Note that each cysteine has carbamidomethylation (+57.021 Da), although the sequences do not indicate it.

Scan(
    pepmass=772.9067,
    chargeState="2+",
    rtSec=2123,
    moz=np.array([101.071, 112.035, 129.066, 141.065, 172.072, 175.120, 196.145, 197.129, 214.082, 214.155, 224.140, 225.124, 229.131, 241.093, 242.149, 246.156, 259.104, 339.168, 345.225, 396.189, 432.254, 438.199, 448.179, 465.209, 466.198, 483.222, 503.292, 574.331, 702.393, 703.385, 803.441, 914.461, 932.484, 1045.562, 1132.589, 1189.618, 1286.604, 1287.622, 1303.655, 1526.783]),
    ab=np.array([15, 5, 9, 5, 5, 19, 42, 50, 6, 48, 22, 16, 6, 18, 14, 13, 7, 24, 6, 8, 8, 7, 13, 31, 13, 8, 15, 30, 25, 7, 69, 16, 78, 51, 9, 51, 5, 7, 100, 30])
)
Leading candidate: QLNGSIETQAASVAR (0.99)
Monoisotopic mass: 1543.7954 Da
Error: +2.2 ppm
Intensity explained: 75%
Interpreted peaks:
  101.071 a1
  172.072 internal-NG
  175.120 y1
  214.155 a2
  224.140 b2-H2O
  225.124 b2-NH3
  229.131 y2-NH3
  241.093 internal-NGS-H2O
  242.149 b2
  246.156 y2
  259.104 internal-NGS
  339.168 b3-NH3
  345.225 y3
  396.189 b4-NH3
  432.254 y4
  483.222 b5-NH3
  503.292 y5
  574.331 y6
  702.393 y7
  803.441 y8
  914.461 y9-H2O
  932.484 y9
  1045.562 y10
  1132.589 y11
  1189.618 y12
  1303.655 y13

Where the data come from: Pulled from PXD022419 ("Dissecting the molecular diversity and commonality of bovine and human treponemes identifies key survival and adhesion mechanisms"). Conditions of this sample: organism: Treponema pedis; material: cell pellet. The proteins were cleaved with trypsin. Instrument of acquisition: Q Exactive.